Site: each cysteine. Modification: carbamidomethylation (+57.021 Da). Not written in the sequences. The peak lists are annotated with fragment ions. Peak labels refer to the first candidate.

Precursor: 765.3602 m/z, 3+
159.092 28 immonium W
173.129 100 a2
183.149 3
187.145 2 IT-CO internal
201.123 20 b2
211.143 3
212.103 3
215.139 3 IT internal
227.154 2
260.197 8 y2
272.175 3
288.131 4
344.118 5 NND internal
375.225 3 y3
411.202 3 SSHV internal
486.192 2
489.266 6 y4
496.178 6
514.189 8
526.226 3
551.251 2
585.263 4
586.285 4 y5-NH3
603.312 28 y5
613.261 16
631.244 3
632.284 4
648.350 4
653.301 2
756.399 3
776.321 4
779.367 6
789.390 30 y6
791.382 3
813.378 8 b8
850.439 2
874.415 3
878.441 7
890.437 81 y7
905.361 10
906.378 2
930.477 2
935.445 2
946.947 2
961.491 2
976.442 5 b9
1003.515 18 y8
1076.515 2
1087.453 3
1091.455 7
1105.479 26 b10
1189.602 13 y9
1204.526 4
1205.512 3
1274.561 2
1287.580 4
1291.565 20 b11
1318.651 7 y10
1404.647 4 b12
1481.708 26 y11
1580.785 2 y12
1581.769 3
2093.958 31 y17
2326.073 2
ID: SLSN[Deamidated]SSHVYEWITWNNDLK 0.35

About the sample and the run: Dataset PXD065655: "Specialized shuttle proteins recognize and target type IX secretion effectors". Material from Flavobacterium johnsoniae was analysed. The sample: strain: CJ1827 (streptomycin-resistant derivative of ATCC 17061); material: cell lysate; medium: Casitone Yeast Extract (CYE); extract: anti-GFP co-immunoprecipitation after DSSO cross-linking. The peptides result from digestion with trypsin. Spectra were acquired on Q Exactive Plus. The peak lists were processed by MaxQuant, which moves fragments of known charge to their 1+ m/z.